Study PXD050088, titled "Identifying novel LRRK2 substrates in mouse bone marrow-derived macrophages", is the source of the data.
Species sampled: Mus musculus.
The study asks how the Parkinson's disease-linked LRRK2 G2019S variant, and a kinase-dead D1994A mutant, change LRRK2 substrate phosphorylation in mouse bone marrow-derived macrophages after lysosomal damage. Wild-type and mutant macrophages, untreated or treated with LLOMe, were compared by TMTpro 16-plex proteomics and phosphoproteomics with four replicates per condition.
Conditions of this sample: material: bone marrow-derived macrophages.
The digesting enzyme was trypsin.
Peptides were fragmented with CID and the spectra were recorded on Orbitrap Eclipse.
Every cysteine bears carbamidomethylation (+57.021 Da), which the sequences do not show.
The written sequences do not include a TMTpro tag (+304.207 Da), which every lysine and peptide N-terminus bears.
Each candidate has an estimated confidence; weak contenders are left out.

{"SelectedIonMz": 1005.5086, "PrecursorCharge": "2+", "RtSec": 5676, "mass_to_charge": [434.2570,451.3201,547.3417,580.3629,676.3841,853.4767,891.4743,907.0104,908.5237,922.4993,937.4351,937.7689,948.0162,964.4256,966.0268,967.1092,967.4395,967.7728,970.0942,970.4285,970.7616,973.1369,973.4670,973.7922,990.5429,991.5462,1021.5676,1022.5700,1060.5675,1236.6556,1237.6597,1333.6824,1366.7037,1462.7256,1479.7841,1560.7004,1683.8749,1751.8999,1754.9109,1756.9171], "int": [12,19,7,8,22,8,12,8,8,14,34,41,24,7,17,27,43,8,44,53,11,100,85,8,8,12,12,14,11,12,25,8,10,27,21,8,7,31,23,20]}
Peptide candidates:
1. ELESQVS[Phospho]CLEK [0.99]
Formula: C70[13C]14H143N16[15N]4O31PS; Calculated mass: 2009.0038 Da; Mass error: -0.6 ppm; Share of listed intensity explained: 17%; Bonds covered: 8 of 10; From protein: Ribosome-binding protein 1 (Rrbp1, Q99PL5); Observed mass: 2009.003 Da
Marked peaks: y(1) = 451.3201; y(2) = 580.3629; y(4) = 853.4767; b(1) = 434.2570; b(2) = 547.3417; b(3) = 676.3841; b(5) = 891.4743; b(6) = 990.5429; y(5)-H3PO4 = 922.4993; y(6)-H3PO4 = 1021.5676; y(8)-H3PO4 = 1236.6556; y(6)-H3PO4 iso1 = 1022.5700